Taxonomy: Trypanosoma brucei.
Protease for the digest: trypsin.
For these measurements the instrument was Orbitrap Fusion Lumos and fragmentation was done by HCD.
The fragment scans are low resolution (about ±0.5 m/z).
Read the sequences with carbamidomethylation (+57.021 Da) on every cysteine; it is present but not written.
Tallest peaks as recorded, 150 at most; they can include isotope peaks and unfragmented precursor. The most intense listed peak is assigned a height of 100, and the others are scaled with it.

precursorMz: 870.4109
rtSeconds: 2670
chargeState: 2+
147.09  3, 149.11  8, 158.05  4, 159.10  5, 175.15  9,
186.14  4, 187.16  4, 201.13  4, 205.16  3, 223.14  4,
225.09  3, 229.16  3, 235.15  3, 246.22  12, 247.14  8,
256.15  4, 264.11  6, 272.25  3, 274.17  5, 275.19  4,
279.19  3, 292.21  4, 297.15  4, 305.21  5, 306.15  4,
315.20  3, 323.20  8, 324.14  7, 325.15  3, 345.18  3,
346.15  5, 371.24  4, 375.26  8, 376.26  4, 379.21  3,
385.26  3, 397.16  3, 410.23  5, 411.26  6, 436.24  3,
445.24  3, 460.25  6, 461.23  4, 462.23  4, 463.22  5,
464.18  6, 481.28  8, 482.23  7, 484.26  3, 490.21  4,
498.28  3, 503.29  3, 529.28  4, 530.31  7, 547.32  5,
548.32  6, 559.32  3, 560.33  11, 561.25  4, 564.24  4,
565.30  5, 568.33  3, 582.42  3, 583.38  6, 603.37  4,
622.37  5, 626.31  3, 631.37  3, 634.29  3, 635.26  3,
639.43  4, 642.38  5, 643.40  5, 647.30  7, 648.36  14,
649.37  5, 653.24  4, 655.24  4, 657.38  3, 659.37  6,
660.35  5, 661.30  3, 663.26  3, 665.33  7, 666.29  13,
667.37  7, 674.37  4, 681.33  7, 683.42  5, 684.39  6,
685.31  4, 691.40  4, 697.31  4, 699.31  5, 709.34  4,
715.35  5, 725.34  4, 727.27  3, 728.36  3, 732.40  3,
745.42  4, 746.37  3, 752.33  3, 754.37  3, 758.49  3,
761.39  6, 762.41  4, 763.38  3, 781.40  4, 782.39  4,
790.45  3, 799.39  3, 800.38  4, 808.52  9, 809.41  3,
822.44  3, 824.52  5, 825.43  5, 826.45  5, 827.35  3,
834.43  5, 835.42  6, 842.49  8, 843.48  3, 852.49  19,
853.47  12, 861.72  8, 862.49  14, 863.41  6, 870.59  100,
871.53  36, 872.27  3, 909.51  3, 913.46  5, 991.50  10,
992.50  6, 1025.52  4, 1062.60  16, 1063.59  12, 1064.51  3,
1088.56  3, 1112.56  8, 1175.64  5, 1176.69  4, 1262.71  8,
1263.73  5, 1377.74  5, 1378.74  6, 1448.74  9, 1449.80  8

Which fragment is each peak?
175.15 is y(1) +R; 246.22 is y(2) +A; 375.26 is y(3) +E; 490.21 is y(4) +D; 603.37 is y(5) +L; 674.37 is y(6) +A; 761.39 is y(7) +S; 862.49 is y(8) +T; 991.50 is y(9) +E; 1062.60 is y(10) +A; 1175.64 is y(11) +L; 1262.71 is y(12) +S; 1377.74 is y(13) +D; 1448.74 is y(14) +A; 292.21 is b(2) +QY; 565.30 is b(5) +ADS; 229.16 is y(2)-NH3; 657.38 is y(6)-NH3; 274.17 is b(2)-H2O; 345.18 is b(3)-H2O; 346.15 is b(3)-NH3; 460.25 is b(4)-H2O; 547.32 is b(5)-H2O; 732.40 is b(7)-NH3; 264.11 is a(2); 861.72 is parent-H2O 2+; 863.41 is y(8) isotope; 992.50 is y(9) isotope; 1063.59 is y(10) isotope; 1263.73 is y(12) isotope; 1449.80 is y(14) isotope

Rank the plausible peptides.
QYADSLAETSALDEAR
Confidence: almost certain, 99%
Next best: nothing close

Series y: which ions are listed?
y1, y2, y3, y4, y5, y6, y7, y8, y9, y10, y11, y12, y13 and y14.

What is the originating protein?
Uncharacterized protein (Tb08.12O16.140, Q57YH2), residues 41 to 56.